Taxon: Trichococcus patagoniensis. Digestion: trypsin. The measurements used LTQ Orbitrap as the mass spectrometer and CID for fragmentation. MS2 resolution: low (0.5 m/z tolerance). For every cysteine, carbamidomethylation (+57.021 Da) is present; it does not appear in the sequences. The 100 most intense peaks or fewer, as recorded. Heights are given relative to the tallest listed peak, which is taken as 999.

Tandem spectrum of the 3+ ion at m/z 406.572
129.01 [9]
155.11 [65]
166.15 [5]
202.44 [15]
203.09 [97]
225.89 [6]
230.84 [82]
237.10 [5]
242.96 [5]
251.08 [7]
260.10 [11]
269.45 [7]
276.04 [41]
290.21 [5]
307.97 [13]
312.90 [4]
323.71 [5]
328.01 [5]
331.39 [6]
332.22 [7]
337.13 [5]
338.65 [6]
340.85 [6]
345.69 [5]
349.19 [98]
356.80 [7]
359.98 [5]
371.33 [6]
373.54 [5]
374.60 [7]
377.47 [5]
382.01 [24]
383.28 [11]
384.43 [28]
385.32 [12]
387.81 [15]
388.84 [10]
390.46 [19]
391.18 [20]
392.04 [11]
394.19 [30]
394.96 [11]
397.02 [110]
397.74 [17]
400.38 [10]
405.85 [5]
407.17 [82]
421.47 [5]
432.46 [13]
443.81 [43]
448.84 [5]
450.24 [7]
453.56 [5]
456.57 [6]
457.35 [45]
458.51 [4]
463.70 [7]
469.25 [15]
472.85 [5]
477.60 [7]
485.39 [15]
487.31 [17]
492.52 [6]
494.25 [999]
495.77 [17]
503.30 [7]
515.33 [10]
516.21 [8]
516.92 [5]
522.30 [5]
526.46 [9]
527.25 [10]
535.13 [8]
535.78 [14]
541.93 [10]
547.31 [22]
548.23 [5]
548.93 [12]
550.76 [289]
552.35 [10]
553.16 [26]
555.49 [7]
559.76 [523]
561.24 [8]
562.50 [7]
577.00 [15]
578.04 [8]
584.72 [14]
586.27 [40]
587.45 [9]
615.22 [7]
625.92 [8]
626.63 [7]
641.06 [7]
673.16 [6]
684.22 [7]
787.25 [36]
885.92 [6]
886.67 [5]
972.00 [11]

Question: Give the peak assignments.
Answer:
494.25,y(9)++
559.76,y(10)++
550.76,y(10)-H2O++
203.09,a(2)
230.84,b(2)
443.81,y(8)++
787.25,y(7)
394.19,y(7)++

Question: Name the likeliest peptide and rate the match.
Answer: VMTVGDKQLVK, near certain, 99%